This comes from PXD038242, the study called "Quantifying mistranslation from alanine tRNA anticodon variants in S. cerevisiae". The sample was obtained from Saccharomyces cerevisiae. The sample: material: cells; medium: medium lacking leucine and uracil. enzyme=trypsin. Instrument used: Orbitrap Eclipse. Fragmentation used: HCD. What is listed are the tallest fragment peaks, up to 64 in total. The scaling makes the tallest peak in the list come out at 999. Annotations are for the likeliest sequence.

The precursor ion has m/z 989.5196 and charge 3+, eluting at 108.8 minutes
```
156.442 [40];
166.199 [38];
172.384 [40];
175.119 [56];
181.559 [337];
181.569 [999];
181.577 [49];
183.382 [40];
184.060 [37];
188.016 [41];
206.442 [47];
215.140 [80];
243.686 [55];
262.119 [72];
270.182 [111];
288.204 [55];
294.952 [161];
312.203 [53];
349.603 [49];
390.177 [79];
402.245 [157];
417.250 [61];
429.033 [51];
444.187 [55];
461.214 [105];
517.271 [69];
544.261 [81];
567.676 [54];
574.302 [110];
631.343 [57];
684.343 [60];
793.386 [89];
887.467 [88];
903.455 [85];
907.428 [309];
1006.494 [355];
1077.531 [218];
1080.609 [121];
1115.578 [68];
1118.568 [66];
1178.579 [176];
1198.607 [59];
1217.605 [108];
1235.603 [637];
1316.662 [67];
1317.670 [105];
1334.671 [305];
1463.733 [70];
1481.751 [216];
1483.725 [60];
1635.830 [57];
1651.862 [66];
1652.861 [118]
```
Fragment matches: 175.12 is y1 | 288.20 is y2 | 402.25 is y3 | 517.27 is y4 | 793.39 is y6 | 907.43 is y7 | 1006.49 is y8 | 1077.53 is y9 | 1178.58 is y10 | 1235.60 is y11 | 1334.67 is y12 | 1481.75 is y13 | 1651.86 is y14 | 262.12 is b2 | 390.18 is b3 | 461.21 is b4 | 574.30 is b5 | 903.46 is b8 | 1217.61 is y11-H2O | 1316.66 is y12-H2O | 1463.73 is y13-H2O | 444.19 is b4-NH3 | 1198.61 is b11-H2O | 215.14 is internal LT | 270.18 is internal VK(ac) | 417.25 is internal VK(ac)F | 1317.67 is y12-H2O iso1 | 1652.86 is y14 iso1
First choice: FNQALTLDVDVVK(ac)FVGTAVNFEDNLR
Reliability: 0.99
Mods: acetylation on K13
Molecular formula: C134H208N34O42
Error: +6.2 ppm
Intensity explained: 59%
Bonds covered: 18 of 25
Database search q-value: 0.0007
Protein match: Pentafunctional AROM polypeptide (ARO1, P08566)
Position in protein: 1215-1240
Species: Saccharomyces cerevisiae
Observed mass: 2965.537 Da